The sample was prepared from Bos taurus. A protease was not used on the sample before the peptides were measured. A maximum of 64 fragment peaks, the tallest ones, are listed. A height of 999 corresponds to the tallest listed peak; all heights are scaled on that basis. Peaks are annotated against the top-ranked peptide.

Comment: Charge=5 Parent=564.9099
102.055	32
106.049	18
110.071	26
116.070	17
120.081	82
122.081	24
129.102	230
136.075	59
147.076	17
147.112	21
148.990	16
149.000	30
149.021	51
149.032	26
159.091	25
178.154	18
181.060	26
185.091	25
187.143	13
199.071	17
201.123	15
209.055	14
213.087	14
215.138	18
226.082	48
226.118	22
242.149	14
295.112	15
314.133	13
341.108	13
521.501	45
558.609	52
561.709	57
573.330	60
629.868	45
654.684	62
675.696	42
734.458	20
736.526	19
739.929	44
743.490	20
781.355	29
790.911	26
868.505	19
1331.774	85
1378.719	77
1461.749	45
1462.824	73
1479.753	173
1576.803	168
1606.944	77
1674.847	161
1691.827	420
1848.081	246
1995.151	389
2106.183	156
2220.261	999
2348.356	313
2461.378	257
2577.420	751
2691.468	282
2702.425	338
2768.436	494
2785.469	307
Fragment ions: 102.055 [a1], 120.081 [F immonium], 129.102 [y1-H2O], 136.075 [Y immonium], 147.112 [y1], 226.082 [b2-H2O], 226.118 [internal PQ], 242.149 [internal LQ], 341.108 [b3-H2O], 739.929 [y11 2+], 1331.774 [y10], 1606.944 [y12], 1848.081 [y14], 1995.151 [y15], 2106.183 [y16-NH3], 2220.261 [y17], 2348.356 [y18], 2577.420 [y20], 2691.468 [y21]
Ranked matches:
* ENDNKPQFLQKFYKIRLPEREK [90%]
Modifications: none
Chemical formula: C128H202N36O36
Calculated monoisotopic mass: 2819.5082 Da
Bond coverage: 10 of 21
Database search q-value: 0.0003
From protein: FAT atypical cadherin 1 (FAT1, A0A3Q1M5W5)
Observed mass: 2819.513 Da